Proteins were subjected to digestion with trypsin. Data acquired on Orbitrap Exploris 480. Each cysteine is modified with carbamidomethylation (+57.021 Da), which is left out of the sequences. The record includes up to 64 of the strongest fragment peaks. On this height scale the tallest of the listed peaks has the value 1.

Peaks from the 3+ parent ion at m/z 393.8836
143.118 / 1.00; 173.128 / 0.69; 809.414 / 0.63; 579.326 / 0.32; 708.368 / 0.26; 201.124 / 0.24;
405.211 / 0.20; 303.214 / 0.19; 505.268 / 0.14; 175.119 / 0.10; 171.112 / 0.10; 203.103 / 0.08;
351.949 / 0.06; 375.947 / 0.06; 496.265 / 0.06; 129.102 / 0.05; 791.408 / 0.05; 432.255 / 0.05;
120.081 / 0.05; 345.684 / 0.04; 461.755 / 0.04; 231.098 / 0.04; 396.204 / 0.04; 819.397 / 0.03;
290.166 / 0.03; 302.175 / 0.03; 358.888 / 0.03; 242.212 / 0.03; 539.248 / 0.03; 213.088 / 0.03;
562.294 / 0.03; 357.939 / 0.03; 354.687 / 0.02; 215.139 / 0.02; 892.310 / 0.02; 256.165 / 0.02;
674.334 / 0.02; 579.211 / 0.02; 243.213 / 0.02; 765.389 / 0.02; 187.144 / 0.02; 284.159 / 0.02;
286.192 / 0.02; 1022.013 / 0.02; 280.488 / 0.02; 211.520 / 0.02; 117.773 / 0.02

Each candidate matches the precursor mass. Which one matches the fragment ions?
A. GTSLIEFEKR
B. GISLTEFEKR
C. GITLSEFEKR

B, peptide GISLTEFEKR. Matches (b and y ions) = 7 for A, 12 for B and 9 for C.

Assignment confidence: 99%
Peak identities: [(175.119, "y1 +R"), (303.214, "y2 +K"), (432.255, "y3 +E"), (579.326, "y4 +F"), (290.166, "y4++"), (708.368, "y5 +E"), (354.687, "y5++"), (809.414, "y6 +T"), (405.211, "y6++"), (461.755, "y7++ +L"), (505.268, "y8++ +S"), (171.112, "b2 +GI"), (562.294, "y4-NH3"), (345.684, "y5-H2O++"), (791.408, "y6-H2O"), (396.204, "y6-H2O++"), (496.265, "y8-H2O++"), (143.118, "a2"), (173.128, "IS-CO internal"), (187.144, "LT-CO internal"), (201.124, "IS internal"), (203.103, "TE-CO internal"), (213.088, "TE-H2O internal"), (215.139, "LT internal"), (231.098, "TE internal"), (120.081, "immonium F")]